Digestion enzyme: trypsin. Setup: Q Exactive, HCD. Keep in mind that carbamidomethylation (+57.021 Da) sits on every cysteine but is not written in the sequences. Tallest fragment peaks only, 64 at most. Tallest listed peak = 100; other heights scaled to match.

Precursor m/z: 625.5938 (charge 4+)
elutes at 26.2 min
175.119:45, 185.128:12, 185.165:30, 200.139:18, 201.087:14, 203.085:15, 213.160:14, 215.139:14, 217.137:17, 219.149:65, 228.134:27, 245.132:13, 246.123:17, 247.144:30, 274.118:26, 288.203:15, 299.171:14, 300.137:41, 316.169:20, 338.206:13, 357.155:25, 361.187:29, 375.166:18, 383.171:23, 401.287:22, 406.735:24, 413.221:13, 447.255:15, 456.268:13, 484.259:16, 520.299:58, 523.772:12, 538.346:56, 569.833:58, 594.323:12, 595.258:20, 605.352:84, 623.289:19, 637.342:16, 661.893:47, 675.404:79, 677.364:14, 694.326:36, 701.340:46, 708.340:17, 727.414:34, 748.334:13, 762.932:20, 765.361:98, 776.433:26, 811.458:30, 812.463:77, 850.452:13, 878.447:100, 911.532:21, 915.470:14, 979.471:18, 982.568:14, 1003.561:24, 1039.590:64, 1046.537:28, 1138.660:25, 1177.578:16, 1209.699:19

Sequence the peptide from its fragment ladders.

The 4+ precursor at m/z 625.5938 corresponds to a neutral mass of 2498.346 Da.

y ions: C-terminus first, starting mass water plus a proton (19.018):
y1 175.119: +156.101 = R
y2 288.203: +113.084 = L/I
y3 401.287: +113.084 = L/I
y4 538.346: +137.059 = H
y5 675.404: +137.058 = H
y6 812.463: +137.059 = H
y7 911.532: +99.069 = V
y8 982.568: +71.036 = A
y9 1039.590: +57.022 = G
y10 1138.660: +99.070 = V
y11 1209.699: +71.039 = A
Last y ion to MH+: 1289.65 = a stretch of undetermined residues

Starting from a proton (1.007), the b series reads from the N-terminus:
b? 623.289: +622.282 = a stretch of undetermined residues
b? 694.326: +71.037 = A
b? 765.361: +71.035 = A
b? 878.447: +113.086 = L/I
b? 1046.537: +168.090 = a gap, perhaps A + P
b? 1177.578: +131.041 = M

Given the precursor mass, the b ion at 1177.578 and the y ion at 1209.699 break bonds that are 113.08 apart: L/I

What the steps support is [622.282 Da]AAL[168.090 Da]MLAVGAVHHHLLR; they leave the rest open. Mass does not tell L from I, so L stands for either.

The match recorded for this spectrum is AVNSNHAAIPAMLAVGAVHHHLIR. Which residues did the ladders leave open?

622.282 Da is AVNSNH, whose residues add up to 622.282.
168.090 Da is PA, whose residues add up to 168.090.
The whole peptide comes to 2498.344 Da, against 2498.346 measured.

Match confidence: 99%
Peak identities:
y1: 175.119
y2: 288.203
y3: 401.287
y4: 538.346
y5: 675.404
y5++: 338.206
y6: 812.463
y6++: 406.735
y7: 911.532
y7++: 456.268
y8: 982.568
y9: 1039.590
y9++: 520.299
y10: 1138.660
y10++: 569.833
y11: 1209.699
y11++: 605.352
y12++: 661.893
y13++: 727.414
y14++: 762.932
y15++: 811.458
b6: 623.289
b7: 694.326
b8: 765.361
b9: 878.447
b11: 1046.537
b11++: 523.772
b12: 1177.578
b8-NH3: 748.334
a9: 850.452
internal AI: 185.128
internal AM: 203.085
internal ML-CO: 217.137
internal AVG: 228.134
internal ML: 245.132
internal AVGA: 299.171
internal PAM: 300.137
internal AML: 316.169
internal IPAM: 413.221
internal PAMLA: 484.259